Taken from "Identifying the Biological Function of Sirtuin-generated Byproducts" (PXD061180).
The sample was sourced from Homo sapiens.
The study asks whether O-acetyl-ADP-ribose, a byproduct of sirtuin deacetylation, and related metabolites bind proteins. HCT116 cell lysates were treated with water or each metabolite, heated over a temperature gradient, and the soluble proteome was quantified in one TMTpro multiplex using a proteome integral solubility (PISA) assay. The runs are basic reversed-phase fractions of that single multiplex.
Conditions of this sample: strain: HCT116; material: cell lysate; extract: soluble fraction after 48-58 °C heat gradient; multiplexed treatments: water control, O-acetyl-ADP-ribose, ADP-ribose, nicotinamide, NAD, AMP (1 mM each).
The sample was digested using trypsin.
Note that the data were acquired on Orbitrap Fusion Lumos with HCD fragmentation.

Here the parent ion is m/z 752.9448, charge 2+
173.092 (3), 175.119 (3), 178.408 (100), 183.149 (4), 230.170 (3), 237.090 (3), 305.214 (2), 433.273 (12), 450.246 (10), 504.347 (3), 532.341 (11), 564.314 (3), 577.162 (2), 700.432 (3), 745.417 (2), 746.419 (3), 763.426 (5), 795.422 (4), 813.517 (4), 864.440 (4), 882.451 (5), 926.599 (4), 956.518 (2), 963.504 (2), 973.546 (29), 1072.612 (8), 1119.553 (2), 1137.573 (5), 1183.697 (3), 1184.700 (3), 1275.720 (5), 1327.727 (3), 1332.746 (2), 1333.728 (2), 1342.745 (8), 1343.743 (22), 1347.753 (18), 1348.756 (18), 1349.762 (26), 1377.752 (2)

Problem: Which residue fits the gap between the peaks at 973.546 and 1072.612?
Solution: It works out to 99.066, which fits valine (V) (residue mass 99.068).

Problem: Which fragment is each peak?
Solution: y1 at 175.12; y4 at 450.25; y9 at 973.55; y10 at 1072.61; b1 at 433.27; b2 at 532.34; b4 at 700.43; b5 at 813.52; b6 at 926.60; b9 at 1183.70; y9-NH3 at 956.52; a2 at 504.35; whole tag at 305.21; b9 13C at 1184.70

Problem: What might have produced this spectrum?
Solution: [TMTpro]-QVPALLEAGFR
Reliability: secure

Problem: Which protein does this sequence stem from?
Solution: Guanidinoacetate N-methyltransferase (GAMT, Q14353), residues 193 to 203.

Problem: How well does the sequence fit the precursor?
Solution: The calculated m/z equals 752.9440; accordingly, the error equals +1.1 ppm.